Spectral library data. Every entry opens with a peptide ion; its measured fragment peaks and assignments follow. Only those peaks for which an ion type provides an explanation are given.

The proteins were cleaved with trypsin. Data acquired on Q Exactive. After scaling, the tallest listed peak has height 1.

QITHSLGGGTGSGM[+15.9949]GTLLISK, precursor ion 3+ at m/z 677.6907
159.076 ... 0.05 = int GT
183.112 ... 0.06 = int SL-H2O
201.123 ... 0.37 = int SL
205.064 ... 0.06 = int GM[+15.9949]
214.154 ... 0.17 = a2+
216.097 ... 0.11 = int GGT
216.133 ... 0.11 = y2-H2O+
228.133 ... 0.34 = int LGG
234.144 ... 1.00 = y2+
325.185 ... 0.10 = b3-H2O+
347.227 ... 0.37 = y3+
385.242 ... 0.12 = int GTLL
460.310 ... 0.19 = y4+
462.246 ... 0.05 = b4-H2O+
463.231 ... 0.11 = b4-NH3+
550.263 ... 0.15 = b5-NH3+
567.287 ... 0.06 = b5+
573.392 ... 0.06 = y5+
663.348 ... 0.14 = b6-NH3+
720.360 ... 0.05 = b7-NH3+
731.466 ... 0.43 = y7+
737.391 ... 0.05 = b7+
777.379 ... 0.12 = b8-NH3+
834.404 ... 0.12 = b9-NH3+
851.436 ... 0.06 = b9+
871.524 ... 0.10 = y9-CH4SO+
935.517 ... 0.19 = y9+
992.476 ... 0.05 = b11-NH3+
Certainty: 0.85
Could also be: QLTHSLGGGTGSGM[+15.9949]GTLLISK, probability 0.10